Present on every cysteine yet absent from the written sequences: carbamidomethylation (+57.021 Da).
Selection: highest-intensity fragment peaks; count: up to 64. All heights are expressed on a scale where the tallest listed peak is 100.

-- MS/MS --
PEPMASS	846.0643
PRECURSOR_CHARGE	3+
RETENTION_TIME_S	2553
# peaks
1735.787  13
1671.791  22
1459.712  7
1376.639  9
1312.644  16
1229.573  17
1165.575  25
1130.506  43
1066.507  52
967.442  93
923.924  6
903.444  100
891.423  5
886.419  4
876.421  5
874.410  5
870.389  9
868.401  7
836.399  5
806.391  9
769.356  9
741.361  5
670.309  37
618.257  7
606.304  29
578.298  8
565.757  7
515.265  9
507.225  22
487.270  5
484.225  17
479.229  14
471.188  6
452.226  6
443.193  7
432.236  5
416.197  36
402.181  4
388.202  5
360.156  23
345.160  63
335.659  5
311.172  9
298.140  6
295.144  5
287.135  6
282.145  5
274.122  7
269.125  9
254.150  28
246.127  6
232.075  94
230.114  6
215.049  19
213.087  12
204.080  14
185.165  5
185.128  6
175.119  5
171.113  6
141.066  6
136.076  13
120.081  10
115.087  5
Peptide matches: {"ACIAVGTQPDFFVYPGE[+14.0157]PHNM[+15.9949]R": 0.85}
Modified residues: methylation on E17 and oxidation on M21 | Elemental formula: C113H166N30O33S2 | Intensity explained: 82% | Bond coverage: 13 of 21 | Measured neutral mass: 2535.171 Da | Order taken from the database: A1-C2, G6-Q8, P9-F11, G16-E17, H19-M21
Fragment assignments: 120.081 = F immonium, 136.076 = Y immonium, 171.113 = int AV, 175.119 = y1, 185.128 = int IA, 204.080 = a2, 213.087 = int PD, 230.114 = int TQ, 232.075 = b2, 246.127 = int CI-CO, 274.122 = int CI, 287.135 = y4++, 295.144 = int FF, 298.140 = int PGE[+14.0157], 335.659 = y5++, 345.160 = b3, 360.156 = int PDF, 388.202 = a4, 416.197 = b4, 452.226 = y8-CH4SO++, 484.225 = y8++, 487.270 = a5, 507.225 = int PDFF, 515.265 = b5, 565.757 = y9++, 670.309 = y5, 769.356 = int PDFFVY, 806.391 = y7-CH4SO, 836.399 = y14-CH4SO++, 868.401 = y14++, 870.389 = y7, 903.444 = y8-CH4SO, 923.924 = y15-NH3++, 967.442 = y8, 1066.507 = y9-CH4SO, 1130.506 = y9, 1165.575 = y10-CH4SO, 1229.573 = y10, 1312.644 = y11-CH4SO, 1376.639 = y11, 1459.712 = y12-CH4SO, 1671.791 = y14-CH4SO, 1735.787 = y14

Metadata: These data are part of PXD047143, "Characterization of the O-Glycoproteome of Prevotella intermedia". The sample was sourced from Prevotella intermedia ATCC 25611 = DSM 20706. Conditions of this sample: strain: ATCC 25611. Enzymatic digestion was performed using trypsin. Acquisition was done on Orbitrap Fusion Lumos.